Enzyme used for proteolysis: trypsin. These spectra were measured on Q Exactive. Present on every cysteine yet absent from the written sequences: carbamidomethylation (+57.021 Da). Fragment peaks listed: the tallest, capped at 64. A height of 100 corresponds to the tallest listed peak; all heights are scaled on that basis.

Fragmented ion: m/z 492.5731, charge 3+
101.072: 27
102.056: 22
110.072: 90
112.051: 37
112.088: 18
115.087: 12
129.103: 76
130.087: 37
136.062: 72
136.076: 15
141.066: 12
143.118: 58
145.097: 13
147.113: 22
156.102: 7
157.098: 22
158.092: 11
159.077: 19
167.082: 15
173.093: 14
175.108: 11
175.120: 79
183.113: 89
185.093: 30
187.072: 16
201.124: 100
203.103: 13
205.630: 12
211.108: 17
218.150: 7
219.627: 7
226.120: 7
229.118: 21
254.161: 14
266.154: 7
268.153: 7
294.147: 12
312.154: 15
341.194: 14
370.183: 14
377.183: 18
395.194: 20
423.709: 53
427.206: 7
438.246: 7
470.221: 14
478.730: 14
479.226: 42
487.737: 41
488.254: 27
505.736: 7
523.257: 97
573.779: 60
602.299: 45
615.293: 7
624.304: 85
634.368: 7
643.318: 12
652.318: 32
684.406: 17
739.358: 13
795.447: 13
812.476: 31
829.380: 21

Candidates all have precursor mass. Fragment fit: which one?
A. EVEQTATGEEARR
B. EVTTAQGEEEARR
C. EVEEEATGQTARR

B fits best. The matched b and y ions number 4 for A, 9 for B and 3 for C.

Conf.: 99%
Peak annotations: 175.120 (y1), 266.154 (y4^2), 395.194 (y6^2), 423.709 (y7^2), 487.737 (y8^2), 523.257 (y9^2), 573.779 (y10^2), 624.304 (y11^2), 229.118 (b2), 158.092 (y1-17), 643.318 (y5-17), 829.380 (y7-17), 478.730 (y8-18^2), 479.226 (y8-17^2), 615.293 (y11-18^2), 211.108 (b2-18), 312.154 (b3-18), 102.056 (a1), 201.124 (a2), 145.097 (int. TA-28), 159.077 (int. GE-28), 173.093 (int. TA), 175.108 (int. TT-28), 185.093 (int. TT-18), 187.072 (int. GE), 203.103 (int. TT), 101.072 (imm. Q), 112.088 (imm. R-17)